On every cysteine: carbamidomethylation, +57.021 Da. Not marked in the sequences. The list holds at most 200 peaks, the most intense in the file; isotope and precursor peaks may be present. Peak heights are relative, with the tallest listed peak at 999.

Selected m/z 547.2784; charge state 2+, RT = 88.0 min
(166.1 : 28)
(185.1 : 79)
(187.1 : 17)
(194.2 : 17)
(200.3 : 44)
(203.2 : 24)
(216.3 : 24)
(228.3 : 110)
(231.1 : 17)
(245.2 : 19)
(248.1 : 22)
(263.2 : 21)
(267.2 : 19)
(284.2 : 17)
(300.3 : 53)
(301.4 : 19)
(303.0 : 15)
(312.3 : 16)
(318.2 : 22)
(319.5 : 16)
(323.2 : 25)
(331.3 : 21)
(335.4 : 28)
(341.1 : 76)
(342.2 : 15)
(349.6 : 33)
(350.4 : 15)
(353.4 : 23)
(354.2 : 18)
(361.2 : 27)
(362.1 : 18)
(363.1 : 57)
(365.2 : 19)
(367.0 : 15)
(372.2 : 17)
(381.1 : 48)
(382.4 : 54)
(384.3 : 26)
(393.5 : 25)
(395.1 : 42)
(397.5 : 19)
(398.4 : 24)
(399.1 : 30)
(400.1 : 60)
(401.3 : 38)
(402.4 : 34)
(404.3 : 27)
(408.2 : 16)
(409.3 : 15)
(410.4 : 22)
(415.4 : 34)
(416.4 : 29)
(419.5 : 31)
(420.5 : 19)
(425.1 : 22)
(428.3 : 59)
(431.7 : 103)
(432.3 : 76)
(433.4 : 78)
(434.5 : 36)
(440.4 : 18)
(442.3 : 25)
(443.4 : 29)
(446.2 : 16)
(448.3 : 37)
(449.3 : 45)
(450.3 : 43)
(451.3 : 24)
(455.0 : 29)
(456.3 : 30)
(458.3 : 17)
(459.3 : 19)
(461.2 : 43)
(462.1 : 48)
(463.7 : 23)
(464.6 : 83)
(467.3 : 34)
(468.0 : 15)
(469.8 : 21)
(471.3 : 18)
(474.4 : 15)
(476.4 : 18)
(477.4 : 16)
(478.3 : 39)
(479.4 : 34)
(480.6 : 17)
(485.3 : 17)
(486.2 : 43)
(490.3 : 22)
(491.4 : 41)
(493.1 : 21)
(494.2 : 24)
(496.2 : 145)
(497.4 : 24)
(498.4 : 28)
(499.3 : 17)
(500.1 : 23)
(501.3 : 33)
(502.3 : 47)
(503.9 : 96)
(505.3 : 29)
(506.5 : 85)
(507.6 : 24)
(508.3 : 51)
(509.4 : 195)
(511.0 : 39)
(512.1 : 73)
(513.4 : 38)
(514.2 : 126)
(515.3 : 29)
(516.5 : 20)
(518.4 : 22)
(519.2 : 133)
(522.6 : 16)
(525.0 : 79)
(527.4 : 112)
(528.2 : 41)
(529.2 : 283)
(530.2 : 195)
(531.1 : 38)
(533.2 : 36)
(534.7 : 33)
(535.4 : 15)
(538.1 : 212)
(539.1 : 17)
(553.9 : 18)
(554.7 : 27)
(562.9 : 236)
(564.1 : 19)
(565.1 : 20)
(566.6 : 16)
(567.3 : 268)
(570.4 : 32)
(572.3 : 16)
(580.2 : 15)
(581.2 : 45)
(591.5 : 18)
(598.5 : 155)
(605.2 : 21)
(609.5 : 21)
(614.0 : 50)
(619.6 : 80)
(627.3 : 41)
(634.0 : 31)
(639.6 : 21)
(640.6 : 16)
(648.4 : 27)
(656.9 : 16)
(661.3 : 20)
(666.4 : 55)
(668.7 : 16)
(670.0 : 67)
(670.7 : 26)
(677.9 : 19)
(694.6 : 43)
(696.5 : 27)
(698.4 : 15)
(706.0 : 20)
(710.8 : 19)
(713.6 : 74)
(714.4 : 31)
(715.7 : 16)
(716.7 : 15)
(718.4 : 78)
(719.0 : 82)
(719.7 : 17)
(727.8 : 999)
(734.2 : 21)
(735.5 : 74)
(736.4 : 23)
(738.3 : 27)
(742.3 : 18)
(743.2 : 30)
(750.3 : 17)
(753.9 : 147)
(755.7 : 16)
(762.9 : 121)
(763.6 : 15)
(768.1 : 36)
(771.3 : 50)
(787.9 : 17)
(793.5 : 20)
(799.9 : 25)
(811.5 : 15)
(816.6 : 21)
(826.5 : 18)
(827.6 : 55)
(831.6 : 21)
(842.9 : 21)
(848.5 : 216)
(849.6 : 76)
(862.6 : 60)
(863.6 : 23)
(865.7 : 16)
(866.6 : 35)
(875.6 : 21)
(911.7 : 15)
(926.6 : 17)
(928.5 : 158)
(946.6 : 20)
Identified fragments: y1 at 166.1 | b2 at 228.3 | b3-H2O at 323.2 | y3 at 381.1 | b4 at 428.3 | y4 at 496.2 | y4 isotope at 497.4 | b5-H2O at 509.4 | b5 at 527.4 | b5 isotope at 528.2 | p-H2O++ at 538.1 | y5 at 567.3 | b6 at 598.5 | y6-H2O at 648.4 | y8-H2O at 848.5 | y8-H2O isotope at 849.6 | b9 at 928.5
Peptide: NILSVADNTF 0.99
Modified residues: none; From protein: Cys/Met metabolism PLP-dependent enzyme (MXAN_2035, Q1DAQ9); Position in protein: 164-173; Observed mass: 1092.542 Da; Cleavage: one end was not made by the enzyme; Residues whose order the peaks leave open: N1-I2, L3-S4, N8-T9

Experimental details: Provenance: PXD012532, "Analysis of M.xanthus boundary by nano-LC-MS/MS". The sample was sourced from Myxococcus xanthus DK 1622. Proteomics of Myxococcus xanthus colony boundaries formed between wild-type DK1622 and the incompatible immunity mutant ΔMXAN_0049 on agar plates. Cells from the boundary zone are compared with cells from non-boundary interaction zones (DK1622 against DK1622 and ΔMXAN_0049 against ΔMXAN_0049), with three biological replicates each. Conditions of this sample: strain: DK1622; material: colony cells from interaction zone; medium: CTT agar (1.5%); pairing: wild type with wild type (non-boundary); genotype: wild type. Proteins were proteolysed with trypsin. Instrument: LTQ Orbitrap Velos (fragmentation by CID). The fragment scans are low resolution (about ±0.5 m/z).